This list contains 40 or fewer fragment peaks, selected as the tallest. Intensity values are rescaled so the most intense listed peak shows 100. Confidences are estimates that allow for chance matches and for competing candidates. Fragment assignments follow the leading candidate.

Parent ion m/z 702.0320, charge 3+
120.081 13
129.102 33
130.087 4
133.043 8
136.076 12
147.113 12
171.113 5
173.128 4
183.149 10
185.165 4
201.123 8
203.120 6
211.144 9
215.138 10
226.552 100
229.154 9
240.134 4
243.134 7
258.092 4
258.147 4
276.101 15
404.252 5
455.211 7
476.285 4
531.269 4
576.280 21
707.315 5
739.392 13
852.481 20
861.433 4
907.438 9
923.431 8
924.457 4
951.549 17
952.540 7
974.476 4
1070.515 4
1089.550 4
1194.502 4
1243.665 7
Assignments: 147.113 [y1], 576.280 [y5], 707.315 [y6], 907.438 [y8], 171.113 [b2], 739.392 [b7], 852.481 [b8], 951.549 [b9], 129.102 [y1-18], 130.087 [y1-17], 201.123 [y2-17], 455.211 [internal PEDI], 133.043 [immonium C(cam)]
Matches:
* IGVKPEDIVM[Oxidation]VSIMPC[Carbamidomethyl]TAK: good
* IGVKPEDIVMVSIM[Oxidation]PC[Carbamidomethyl]TAK: speculative
The peaks do not settle the modification site.
PTMs: oxidation on M10 and carbamidomethylation on C16
Calculated monoisotopic mass: 2103.0778 Da
Bond coverage: 8 of 18
Protein match: 4Fe-4S dicluster domain-containing protein (CBS1_09600, A0ABX5QU33)
Taxon: Fervidobacterium changbaicum
Measured neutral mass: 2103.074 Da
Order taken from the database: I1-G2, V3-D7, M10-V11, S12-I13, P15-A18

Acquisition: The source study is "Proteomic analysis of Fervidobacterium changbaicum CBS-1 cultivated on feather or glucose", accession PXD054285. Organism(s): Fervidobacterium changbaicum. Experimental condition: strain: CBS-1; genome: CP026721. The sample was digested using trypsin. Instrument of acquisition: Orbitrap Exploris 480.